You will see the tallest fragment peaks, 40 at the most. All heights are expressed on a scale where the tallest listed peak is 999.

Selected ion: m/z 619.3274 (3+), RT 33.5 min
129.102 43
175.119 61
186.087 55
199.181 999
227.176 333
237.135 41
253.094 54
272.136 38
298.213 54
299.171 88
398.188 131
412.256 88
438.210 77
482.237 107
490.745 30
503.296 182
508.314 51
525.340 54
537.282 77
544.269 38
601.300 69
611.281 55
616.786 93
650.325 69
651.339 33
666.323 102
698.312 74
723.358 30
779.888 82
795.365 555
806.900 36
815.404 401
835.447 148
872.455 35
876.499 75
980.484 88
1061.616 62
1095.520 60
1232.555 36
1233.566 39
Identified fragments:
m/z 175.12: y1
m/z 186.09: int AN
m/z 199.18: a2
m/z 227.18: b2
m/z 237.14: int VH
m/z 253.09: int HD
m/z 298.21: b3
m/z 299.17: int IAN
m/z 398.19: y7 2+
m/z 412.26: b4
m/z 438.21: int HDGK
m/z 482.24: y4
m/z 490.75: y9 2+
m/z 508.31: b5-NH3
m/z 525.34: b5
m/z 611.28: y5
m/z 616.79: y11 2+
m/z 666.32: y12 2+
m/z 698.31: y6
m/z 779.89: y14 2+
m/z 795.37: y7
m/z 815.40: y15 2+
m/z 876.50: b8
m/z 980.48: y9
m/z 1061.62: b10
Candidate sequences: {"LIANIVHDGKPSEGSYR": 0.99}
Chemical formula: C81H130N24O26
Error: +0.8 ppm
Share of listed intensity explained: 80%
Cleavages seen: 11 of 16
Protein: Ubiquitin carboxyl-terminal hydrolase 39 (USP39, Q53GS9)
Protein's organism: Homo sapiens

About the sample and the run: Source species: Homo sapiens. The fragments were produced by HCD.